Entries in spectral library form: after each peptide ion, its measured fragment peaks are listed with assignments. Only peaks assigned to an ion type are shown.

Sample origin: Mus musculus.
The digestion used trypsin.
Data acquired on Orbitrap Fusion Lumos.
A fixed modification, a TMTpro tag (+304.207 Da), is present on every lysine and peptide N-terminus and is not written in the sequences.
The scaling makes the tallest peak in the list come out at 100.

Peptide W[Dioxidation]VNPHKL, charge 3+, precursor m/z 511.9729
MZ 110.07 INT 43 = immonium H
MZ 207.12 INT 21 = internal PH-CO
MZ 235.12 INT 20 = internal PH
MZ 305.21 INT 42 = intact tag
MZ 523.28 INT 43 = b1
MZ 564.40 INT 68 = y2
MZ 570.37 INT 9 = internal HK
MZ 594.36 INT 10 = a2
MZ 622.35 INT 27 = b2
MZ 667.42 INT 5 = internal PHK
MZ 701.46 INT 39 = y3
MZ 708.40 INT 12 = a3
MZ 736.39 INT 100 = b3
MZ 798.51 INT 31 = y4
MZ 942.51 INT 17 = a5
MZ 953.48 INT 11 = b5-NH3
MZ 970.51 INT 10 = b5
MZ 1402.81 INT 6 = b6
Estimated confidence: 90%